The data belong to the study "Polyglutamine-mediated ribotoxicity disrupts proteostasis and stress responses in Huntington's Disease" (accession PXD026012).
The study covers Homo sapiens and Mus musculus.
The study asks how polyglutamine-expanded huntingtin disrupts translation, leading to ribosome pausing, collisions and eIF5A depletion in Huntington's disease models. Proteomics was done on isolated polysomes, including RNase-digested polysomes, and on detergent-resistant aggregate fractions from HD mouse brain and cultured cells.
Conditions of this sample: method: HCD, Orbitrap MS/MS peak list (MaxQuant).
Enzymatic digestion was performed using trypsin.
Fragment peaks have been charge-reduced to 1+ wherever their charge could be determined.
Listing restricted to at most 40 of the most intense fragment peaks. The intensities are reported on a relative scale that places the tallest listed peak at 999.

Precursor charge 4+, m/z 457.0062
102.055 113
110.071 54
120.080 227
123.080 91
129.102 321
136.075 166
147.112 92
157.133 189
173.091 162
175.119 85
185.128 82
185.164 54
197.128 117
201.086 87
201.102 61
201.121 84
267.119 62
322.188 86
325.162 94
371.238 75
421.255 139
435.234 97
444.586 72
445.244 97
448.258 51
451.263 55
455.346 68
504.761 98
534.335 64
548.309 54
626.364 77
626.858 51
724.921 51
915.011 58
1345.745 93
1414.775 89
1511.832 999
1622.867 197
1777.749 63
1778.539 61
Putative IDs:
* LAEPYGKIKNYILM[Oxidation]R [strong, 90%]
Calculated monoisotopic mass: 1823.9968 Da; Error: -0.6 ppm; Matched intensity: 50%; Bond coverage: 6 of 14; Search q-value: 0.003; Measured neutral mass: 1823.996 Da
Peak annotations:
102.055: E immonium
136.075: Y immonium
157.133: a2
173.091: int AE-CO
175.119: y1
185.128: b2
201.086: int AE
371.238: y3-CH4SO
435.234: y3
626.364: y10(2+)
1414.775: y11
1511.832: y12
1622.867: y13-H2O